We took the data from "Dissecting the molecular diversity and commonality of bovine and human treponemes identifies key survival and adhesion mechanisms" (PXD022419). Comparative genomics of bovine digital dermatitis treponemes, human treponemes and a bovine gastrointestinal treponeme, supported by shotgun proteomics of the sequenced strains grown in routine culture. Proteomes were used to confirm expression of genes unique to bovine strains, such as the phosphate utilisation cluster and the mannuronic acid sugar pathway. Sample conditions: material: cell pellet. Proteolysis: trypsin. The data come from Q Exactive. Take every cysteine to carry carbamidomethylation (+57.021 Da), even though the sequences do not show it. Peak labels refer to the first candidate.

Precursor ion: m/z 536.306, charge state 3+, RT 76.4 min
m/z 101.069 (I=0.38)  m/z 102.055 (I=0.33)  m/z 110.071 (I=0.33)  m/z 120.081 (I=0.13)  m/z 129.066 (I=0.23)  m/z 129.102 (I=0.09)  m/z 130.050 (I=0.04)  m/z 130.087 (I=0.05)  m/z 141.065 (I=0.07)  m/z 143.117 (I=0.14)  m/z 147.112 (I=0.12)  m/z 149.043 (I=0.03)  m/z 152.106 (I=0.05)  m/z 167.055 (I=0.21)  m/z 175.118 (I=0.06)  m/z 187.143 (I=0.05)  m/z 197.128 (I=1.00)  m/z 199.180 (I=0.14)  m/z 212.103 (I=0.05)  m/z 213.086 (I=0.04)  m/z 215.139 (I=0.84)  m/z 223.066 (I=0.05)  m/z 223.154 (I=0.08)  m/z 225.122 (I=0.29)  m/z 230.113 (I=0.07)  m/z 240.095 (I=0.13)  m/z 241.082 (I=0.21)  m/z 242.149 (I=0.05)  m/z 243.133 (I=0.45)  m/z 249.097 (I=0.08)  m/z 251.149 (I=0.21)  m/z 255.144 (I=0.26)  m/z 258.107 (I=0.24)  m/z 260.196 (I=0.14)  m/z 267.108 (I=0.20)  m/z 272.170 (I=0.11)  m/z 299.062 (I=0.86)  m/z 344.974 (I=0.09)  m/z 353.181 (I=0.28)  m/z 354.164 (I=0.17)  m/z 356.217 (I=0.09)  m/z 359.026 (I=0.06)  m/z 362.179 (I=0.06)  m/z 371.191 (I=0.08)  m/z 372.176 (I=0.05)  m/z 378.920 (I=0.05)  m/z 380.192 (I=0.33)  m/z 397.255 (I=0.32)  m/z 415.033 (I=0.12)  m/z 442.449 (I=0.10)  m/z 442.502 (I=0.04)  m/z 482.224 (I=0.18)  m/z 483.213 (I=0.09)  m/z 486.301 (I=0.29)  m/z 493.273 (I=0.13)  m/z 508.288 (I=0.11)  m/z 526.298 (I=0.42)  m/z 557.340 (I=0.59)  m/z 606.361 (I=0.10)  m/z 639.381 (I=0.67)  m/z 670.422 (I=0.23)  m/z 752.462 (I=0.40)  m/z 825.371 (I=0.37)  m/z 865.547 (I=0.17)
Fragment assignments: y1 (147.11) | y2 (260.20) | y3 (397.26) | y4 (526.30) | y5 (639.38) | y6 (752.46) | y7 (865.55) | b2 (243.13) | b3 (371.19) | y1-H2O (129.10) | y1-NH3 (130.09) | y4-H2O (508.29) | b2-H2O (225.12) | b3-H2O (353.18) | b3-NH3 (354.16) | b4-H2O (482.22) | a1 (102.06) | a2 (215.14) | int(HL-CO) (223.15) | int(QE-CO) (230.11) | int(QE-H2O) (240.10) | int(LQ) (242.15) | int(EH-H2O) (249.10) | int(HL) (251.15) | int(QE) (258.11) | int(EH) (267.11) | int(LEL) (356.22) | int(IEH-H2O) (362.18) | int(ELE) (372.18) | int(IEH) (380.19) | int(LIEH) (493.27) | immonium Q (101.07) | immonium H (110.07)
Possible sequences: {"ELQELELLIEHLK": "99%"}
PTMs: none
Monoisotopic mass: 1605.8978 Da
Cleavages seen: 9 of 12
Protein: DNA gyrase subunit A (gyrA, A0AA87NPH2)
Position in protein: 447-459
Neutral mass: 1605.896 Da
Order not fixed by the main ion series: E1-L2, E4-E6